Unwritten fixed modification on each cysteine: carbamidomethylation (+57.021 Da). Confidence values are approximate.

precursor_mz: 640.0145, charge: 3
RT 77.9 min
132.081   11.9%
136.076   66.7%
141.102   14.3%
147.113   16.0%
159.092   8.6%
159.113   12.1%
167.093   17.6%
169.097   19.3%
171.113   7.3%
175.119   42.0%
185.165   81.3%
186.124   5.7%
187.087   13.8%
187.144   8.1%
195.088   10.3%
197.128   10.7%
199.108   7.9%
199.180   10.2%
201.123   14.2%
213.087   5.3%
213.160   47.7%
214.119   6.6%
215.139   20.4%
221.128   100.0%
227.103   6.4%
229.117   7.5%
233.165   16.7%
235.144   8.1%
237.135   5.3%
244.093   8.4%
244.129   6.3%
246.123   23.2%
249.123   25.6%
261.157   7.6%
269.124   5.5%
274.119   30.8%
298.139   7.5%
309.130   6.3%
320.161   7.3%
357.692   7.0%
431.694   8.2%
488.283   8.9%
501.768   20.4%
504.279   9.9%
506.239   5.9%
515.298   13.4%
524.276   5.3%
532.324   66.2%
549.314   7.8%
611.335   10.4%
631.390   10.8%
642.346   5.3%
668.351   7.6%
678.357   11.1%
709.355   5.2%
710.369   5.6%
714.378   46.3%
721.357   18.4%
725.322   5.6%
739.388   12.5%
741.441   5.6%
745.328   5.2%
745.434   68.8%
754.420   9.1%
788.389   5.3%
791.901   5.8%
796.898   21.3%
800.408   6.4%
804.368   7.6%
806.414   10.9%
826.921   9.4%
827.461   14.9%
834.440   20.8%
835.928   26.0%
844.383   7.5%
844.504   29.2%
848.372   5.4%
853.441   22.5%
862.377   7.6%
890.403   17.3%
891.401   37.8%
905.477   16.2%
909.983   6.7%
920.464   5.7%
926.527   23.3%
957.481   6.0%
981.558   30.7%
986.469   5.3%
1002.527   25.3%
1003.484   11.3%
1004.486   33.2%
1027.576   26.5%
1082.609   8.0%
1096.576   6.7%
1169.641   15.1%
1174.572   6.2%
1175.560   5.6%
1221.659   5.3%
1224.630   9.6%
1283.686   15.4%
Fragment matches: y1 +R at 175.119, y4 +PFL at 532.324, y5 +V at 631.390, y6 +N at 745.434, y7 +V at 844.504, y8 +H at 981.558, y9 +T at 1082.609, y10 +S at 1169.641, y11 +N at 1283.686, y11++ at 642.346, y13++ +GH at 739.388, y14++ +D at 796.898, y15++ +I at 853.441, y16++ +L at 909.983, b2 +VL at 213.160, y4-NH3 at 515.298, y14-NH3++ at 788.389, a2 at 185.165, internal GHN at 309.130
Likeliest peptide: VLIDGHNSTHVNVPFLR
Assignment confidence: 0.99
Calculated monoisotopic mass: 1917.0221 Da
Precursor mass error: -0.2 ppm
Bonds covered: 13 of 16
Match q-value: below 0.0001
Neutral mass: 1917.022 Da
Order not fixed by the main ion series: G5-H6, P14-L16

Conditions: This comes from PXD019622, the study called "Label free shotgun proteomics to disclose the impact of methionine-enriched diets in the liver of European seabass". Species sampled: Dicentrarchus labrax. Enzymatic digestion was performed using trypsin. Run on Q Exactive.